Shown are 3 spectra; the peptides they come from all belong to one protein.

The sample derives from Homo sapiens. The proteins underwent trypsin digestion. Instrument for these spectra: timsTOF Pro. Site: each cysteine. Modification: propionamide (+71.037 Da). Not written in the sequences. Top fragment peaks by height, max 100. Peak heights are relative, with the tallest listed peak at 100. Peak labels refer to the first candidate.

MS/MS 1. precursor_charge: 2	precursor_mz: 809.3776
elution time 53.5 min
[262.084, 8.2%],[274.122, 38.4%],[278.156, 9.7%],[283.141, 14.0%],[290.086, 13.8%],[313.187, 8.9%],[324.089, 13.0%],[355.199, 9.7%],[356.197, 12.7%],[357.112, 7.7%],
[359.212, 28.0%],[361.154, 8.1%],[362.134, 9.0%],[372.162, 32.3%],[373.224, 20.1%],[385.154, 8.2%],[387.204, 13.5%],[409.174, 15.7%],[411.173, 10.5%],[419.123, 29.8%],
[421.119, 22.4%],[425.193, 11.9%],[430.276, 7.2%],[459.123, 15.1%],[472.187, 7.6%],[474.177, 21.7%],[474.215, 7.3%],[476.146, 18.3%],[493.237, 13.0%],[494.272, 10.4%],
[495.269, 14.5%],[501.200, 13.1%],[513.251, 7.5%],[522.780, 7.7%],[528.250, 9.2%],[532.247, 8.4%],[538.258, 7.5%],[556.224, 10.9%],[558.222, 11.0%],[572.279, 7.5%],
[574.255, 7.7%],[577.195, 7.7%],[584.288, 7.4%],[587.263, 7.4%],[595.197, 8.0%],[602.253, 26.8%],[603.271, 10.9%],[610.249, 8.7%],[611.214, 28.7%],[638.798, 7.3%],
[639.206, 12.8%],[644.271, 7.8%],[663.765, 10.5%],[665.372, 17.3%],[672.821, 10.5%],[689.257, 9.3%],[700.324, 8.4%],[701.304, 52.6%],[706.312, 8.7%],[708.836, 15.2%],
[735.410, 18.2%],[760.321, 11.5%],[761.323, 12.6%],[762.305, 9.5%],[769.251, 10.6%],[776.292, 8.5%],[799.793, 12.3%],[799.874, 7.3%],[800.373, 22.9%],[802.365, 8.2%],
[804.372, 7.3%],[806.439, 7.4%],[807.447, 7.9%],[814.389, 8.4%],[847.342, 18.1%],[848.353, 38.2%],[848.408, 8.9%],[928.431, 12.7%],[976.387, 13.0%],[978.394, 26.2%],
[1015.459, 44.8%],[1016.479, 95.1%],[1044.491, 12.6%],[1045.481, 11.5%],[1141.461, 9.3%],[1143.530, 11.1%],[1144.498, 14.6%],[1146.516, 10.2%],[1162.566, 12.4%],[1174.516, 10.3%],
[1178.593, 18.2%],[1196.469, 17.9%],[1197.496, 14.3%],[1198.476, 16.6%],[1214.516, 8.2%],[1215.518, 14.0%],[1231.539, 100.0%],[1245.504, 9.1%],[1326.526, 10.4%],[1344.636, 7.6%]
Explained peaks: 474.177 -> y4, 587.263 -> y5, 701.304 -> y6, 814.389 -> y7, 928.431 -> y8, 1015.459 -> y9, 1144.498 -> y10, 1231.539 -> y11, 1344.636 -> y12, 672.821 -> y12(2+), 274.122 -> b3, 387.204 -> b4, 603.271 -> b6, 1214.516 -> y11-NH3, 359.212 -> a4, 800.373 -> precursor-H2O(2+)
Best hit: MAAISESNINLCGSH
ID confidence: near certain
Could also be: none

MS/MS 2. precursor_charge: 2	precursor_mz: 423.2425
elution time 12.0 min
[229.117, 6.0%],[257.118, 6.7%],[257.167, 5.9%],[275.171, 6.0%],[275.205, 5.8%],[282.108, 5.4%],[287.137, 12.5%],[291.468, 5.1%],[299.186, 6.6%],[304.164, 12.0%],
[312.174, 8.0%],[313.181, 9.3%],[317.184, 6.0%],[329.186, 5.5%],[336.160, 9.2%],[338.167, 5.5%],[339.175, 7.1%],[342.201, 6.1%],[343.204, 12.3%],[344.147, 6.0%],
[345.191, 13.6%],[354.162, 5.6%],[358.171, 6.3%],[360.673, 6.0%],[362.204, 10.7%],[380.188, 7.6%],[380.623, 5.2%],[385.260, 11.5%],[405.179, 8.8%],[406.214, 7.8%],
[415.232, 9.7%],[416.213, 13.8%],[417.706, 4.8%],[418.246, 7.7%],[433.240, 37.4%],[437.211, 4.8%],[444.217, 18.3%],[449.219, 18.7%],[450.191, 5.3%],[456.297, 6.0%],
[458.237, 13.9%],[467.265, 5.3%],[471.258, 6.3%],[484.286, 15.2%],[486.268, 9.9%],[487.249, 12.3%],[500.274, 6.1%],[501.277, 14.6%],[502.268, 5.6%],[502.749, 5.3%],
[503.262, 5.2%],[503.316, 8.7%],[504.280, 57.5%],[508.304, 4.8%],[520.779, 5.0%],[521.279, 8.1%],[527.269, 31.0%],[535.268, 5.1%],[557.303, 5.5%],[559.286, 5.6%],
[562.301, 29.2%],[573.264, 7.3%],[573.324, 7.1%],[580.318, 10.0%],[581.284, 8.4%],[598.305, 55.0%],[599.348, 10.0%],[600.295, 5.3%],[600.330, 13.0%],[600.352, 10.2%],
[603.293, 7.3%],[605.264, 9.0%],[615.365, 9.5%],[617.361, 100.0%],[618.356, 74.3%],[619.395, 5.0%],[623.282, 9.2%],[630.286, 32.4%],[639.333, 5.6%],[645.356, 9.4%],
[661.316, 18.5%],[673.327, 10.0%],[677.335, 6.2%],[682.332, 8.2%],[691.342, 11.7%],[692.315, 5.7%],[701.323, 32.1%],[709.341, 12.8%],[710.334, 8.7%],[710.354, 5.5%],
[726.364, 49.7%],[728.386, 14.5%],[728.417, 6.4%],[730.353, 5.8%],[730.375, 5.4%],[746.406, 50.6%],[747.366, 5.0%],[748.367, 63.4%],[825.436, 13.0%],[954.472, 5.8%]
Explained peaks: 362.204 -> y3, 433.240 -> y4, 504.280 -> y5, 617.361 -> y6, 746.406 -> y7, 229.117 -> b2, 342.201 -> b3, 415.232 -> y4-H2O, 416.213 -> y4-NH3, 486.268 -> y5-H2O, 487.249 -> y5-NH3, 599.348 -> y6-H2O, 600.330 -> y6-NH3, 728.386 -> y7-H2O, 580.318 -> b6-H2O, 581.284 -> b6-NH3, 682.332 -> b7-NH3, 358.171 -> int AANT
Best hit: VELAANTK
ID confidence: near certain
Could also be: none

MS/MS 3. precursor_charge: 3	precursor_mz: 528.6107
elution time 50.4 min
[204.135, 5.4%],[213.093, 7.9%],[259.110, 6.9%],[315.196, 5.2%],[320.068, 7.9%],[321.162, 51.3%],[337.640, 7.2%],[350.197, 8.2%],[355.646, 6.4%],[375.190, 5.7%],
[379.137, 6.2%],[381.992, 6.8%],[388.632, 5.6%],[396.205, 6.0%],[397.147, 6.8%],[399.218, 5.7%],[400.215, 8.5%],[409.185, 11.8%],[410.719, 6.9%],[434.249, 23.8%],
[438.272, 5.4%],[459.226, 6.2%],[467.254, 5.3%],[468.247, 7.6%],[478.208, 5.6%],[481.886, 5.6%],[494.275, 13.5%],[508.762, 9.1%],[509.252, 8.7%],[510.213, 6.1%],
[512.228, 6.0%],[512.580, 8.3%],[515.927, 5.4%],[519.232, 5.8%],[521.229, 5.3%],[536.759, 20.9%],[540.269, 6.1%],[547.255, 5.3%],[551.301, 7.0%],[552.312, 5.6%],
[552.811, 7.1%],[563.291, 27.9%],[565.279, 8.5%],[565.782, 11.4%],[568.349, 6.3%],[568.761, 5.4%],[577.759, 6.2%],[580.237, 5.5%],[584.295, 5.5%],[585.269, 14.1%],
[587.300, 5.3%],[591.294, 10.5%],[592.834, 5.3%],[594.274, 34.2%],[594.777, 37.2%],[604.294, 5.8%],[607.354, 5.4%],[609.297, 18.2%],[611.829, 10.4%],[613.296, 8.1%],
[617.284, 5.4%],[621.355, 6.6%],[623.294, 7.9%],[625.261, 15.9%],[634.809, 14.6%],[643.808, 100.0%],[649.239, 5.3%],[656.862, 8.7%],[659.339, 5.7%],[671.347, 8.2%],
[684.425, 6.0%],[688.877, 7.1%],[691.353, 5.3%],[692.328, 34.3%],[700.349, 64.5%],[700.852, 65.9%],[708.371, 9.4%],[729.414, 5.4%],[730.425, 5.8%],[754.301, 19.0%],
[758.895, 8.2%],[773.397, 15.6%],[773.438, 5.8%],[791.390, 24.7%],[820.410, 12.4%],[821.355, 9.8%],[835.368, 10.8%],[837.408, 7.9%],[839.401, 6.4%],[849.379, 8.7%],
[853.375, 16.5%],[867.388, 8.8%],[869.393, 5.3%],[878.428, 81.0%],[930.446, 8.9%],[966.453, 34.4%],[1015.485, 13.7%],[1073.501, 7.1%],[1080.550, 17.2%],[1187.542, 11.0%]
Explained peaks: 321.162 -> y2, 434.249 -> y3, 563.291 -> y4, 692.328 -> y5, 791.390 -> y6, 396.205 -> y6(2+), 878.428 -> y7, 1015.485 -> y8, 536.759 -> y9(2+), 1187.542 -> y10, 594.274 -> y10(2+), 643.808 -> y11(2+), 700.349 -> y12(2+), 773.397 -> y6-H2O, 585.269 -> y10-H2O(2+), 634.809 -> y11-H2O(2+), 691.353 -> y12-H2O(2+), 397.147 -> int DGHS, 409.185 -> int VDGH, 594.777 -> y10(2+)+i, 700.852 -> y12(2+)+i
Best hit: AIIVDGHSVEELCK
ID confidence: near certain
Could also be: none

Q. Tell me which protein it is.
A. Transketolase (TKT, P29401).

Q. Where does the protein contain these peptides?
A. AIIVDGHSVEELCK (213-226), MAAISESNINLCGSH (402-416), VELAANTK (458-465).

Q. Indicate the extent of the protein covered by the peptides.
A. The covered part amounts to 37 of 623 residues (6%).